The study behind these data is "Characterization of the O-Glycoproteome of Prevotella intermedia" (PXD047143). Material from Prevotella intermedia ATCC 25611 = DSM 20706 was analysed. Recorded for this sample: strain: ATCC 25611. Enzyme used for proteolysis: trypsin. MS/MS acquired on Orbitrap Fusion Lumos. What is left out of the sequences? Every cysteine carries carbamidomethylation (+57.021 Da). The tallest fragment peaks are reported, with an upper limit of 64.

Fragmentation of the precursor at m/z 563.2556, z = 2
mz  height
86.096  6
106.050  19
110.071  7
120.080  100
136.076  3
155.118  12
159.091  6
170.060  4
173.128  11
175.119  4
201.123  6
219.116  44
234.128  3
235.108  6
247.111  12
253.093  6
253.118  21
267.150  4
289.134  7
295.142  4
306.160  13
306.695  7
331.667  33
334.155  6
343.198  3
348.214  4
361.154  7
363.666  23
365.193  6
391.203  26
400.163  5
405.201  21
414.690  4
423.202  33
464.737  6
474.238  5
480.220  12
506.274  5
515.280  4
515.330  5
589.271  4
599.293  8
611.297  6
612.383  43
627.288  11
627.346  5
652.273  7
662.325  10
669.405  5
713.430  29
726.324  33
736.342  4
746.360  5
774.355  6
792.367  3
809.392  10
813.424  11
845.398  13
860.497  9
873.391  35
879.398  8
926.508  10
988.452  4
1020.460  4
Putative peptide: M(ox)VNLHDFFS
Estimated probability: 99%
Calculated mass: 1124.4961 Da
Mass error: +0.5 ppm
Bonds covered: 7 of 8
Observed mass: 1124.497 Da
Fragment ions: {"y1": 106.050, "y2": 253.118, "y5": 652.273, "y7": 879.398, "b2": 247.111, "b3": 361.154, "b4": 474.238, "b5": 611.297, "b6": 726.324, "b6++": 363.666, "b7": 873.391, "b8": 1020.460, "y2-H2O": 235.108, "b6-CH4SO": 662.325, "b7-CH4SO": 809.392, "a2": 219.116, "a7": 845.398, "int. HD": 253.093, "int. FF-CO": 267.150, "int. FF": 295.142, "int. NLH": 365.193, "int. HDF": 400.163, "int. NLHD": 480.220, "imm L/I": 86.096, "imm H": 110.071, "imm F": 120.080}